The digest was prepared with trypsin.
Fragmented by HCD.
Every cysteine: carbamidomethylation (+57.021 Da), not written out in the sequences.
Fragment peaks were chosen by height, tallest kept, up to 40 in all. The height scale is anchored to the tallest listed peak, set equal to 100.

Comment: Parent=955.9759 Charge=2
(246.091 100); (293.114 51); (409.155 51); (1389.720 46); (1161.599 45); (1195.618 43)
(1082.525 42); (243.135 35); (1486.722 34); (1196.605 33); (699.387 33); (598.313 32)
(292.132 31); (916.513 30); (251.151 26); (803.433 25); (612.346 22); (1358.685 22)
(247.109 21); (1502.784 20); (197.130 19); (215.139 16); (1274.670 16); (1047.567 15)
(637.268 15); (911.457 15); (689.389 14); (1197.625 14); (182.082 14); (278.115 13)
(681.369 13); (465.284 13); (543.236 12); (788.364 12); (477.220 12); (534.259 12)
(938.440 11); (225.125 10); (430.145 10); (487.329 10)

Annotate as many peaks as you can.
487.329: y4
689.389: y6
803.433: y7
916.513: y8
1047.567: y9
1161.599: y10
1274.670: y11
1389.720: y12
1502.784: y13
246.091: b2
409.155: b3
637.268: b5

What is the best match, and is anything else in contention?
1) MNYIDINMLNSDNIIK: 99%

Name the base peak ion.
The signal at m/z 246.091 corresponds to b2, namely the first 2 residues (MN), charge 1+.

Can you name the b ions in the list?
b2, b3 and b5.

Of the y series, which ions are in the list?
y4, y6, y7, y8, y9, y10, y11, y12 and y13.

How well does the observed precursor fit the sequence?
m/z (calc) = 955.9712; error = +5.0 ppm.